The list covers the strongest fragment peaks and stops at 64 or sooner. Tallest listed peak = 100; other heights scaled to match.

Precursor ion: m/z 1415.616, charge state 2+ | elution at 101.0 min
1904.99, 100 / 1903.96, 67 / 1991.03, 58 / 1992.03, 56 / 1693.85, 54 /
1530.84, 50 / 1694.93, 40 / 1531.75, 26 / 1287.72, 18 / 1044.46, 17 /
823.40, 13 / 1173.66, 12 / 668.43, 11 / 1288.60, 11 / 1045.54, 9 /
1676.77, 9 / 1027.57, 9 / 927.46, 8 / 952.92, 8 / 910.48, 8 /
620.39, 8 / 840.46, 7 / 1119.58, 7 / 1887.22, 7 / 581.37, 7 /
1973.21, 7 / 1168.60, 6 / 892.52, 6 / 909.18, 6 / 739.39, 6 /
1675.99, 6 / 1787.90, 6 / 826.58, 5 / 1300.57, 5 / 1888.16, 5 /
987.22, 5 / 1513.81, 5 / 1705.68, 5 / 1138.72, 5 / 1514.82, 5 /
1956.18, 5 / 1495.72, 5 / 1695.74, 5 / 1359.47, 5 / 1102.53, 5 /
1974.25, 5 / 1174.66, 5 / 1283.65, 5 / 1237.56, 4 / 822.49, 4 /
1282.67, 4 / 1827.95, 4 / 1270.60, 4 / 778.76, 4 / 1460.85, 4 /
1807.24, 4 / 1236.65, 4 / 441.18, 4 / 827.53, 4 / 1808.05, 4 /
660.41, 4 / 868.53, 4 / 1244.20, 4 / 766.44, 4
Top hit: YGANVDGYSPIYNENEW(+31.99)SASGDVYK, high, 90%
Formula: C125H172N30O46 | Bonds covered: 12 of 24 | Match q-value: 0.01 | Protein: Photosystem II 10 kDa polypeptide, chloroplastic (PSBR, P27202) | Organism: Arabidopsis thaliana
Peak assignments: 581.37 y5 | 620.39 b6 | 660.41 b7-NH3 | 668.43 y6 | 739.39 y7 | 822.49 b8-H2O | 823.40 b8-NH3 | 826.58 y8 | 840.46 b8 | 910.48 b9-NH3 | 927.46 b9 | 1027.57 y9-NH3 | 1044.46 y9 | 1045.54 y9 M+1 | 1119.58 b11-H2O | 1173.66 y10 | 1174.66 y10 M+1 | 1270.60 y11-NH3 | 1282.67 b12-H2O | 1283.65 b12-NH3 | 1287.72 y11 | 1288.60 y11 M+1 | 1300.57 b12 | 1513.81 y13-NH3 | 1514.82 y13-NH3 M+1 | 1530.84 y13 | 1531.75 y13 M+1 | 1676.77 y14-NH3 | 1693.85 y14 | 1694.93 y14 M+1 | 1903.96 y16 | 1991.03 y17 | 1992.03 y17 M+1

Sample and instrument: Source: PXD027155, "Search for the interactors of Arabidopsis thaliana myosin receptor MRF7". Material from Arabidopsis thaliana was analysed. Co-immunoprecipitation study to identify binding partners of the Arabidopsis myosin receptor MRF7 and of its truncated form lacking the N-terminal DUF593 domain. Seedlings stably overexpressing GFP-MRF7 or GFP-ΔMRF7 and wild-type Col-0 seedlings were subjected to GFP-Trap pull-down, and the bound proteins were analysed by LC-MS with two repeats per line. The sample: strain: Col-0; material: whole seedlings; genotype: overexpression of GFP-MRF7; treatment: GFP-Trap pull-down; time: 2 weeks; medium: half-strength MS agar; extract: GFP-Trap co-immunoprecipitate, in-gel trypsin digest. Enzyme: trypsin. Tandem mass spectra were obtained on LTQ Orbitrap Velos by means of CID fragmentation. Low-resolution MS/MS; allow 0.5 m/z on fragment masses.